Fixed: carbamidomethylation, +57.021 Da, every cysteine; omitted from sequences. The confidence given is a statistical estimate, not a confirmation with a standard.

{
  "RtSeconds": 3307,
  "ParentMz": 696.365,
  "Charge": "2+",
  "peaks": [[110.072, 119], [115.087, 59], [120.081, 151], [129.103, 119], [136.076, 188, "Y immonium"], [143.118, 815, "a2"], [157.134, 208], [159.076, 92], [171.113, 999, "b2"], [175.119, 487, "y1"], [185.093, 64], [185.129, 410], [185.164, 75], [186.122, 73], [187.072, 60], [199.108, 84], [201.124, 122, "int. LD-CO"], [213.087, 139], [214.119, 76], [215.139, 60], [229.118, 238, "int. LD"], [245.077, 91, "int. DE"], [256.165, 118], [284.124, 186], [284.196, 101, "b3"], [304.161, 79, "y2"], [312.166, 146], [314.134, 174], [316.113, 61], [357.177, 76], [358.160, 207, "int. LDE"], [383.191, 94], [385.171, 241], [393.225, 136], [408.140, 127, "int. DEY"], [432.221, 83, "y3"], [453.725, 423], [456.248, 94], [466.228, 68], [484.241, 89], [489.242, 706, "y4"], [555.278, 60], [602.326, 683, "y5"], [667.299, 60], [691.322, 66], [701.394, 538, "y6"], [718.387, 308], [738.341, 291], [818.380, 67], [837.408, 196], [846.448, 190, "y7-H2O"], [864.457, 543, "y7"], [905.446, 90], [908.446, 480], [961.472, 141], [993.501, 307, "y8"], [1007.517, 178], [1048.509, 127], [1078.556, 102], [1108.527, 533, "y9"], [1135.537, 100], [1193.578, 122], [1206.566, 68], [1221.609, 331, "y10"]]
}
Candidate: AVLDEYVIGQER
Confidence: 0.99
Modifications: none; Matched intensity: 54%; Bond coverage: 10 of 11; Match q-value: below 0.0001; Source protein: ATP-dependent Clp protease ATP-binding subunit ClpX (clpX, Q9X5N1); Taxon: Myxococcus xanthus; Neutral mass: 1390.715 Da; Residues the ladder does not order: A1-V2
Probable second peptide in the scan: LAASSDGAPLDAFR [z=2] - b2 (185.129) | b3 (256.165) | y3 (393.225) | y6 (718.387) | y9 (961.472) | y10 (1048.509) | y11 (1135.537)

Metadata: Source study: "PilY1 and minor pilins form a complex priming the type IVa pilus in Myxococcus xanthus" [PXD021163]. This sample is of Myxococcus xanthus DK 1622 origin. Experimental condition: strain: DK1622 derivative. Digestion was done with trypsin. Which instrument? Q Exactive.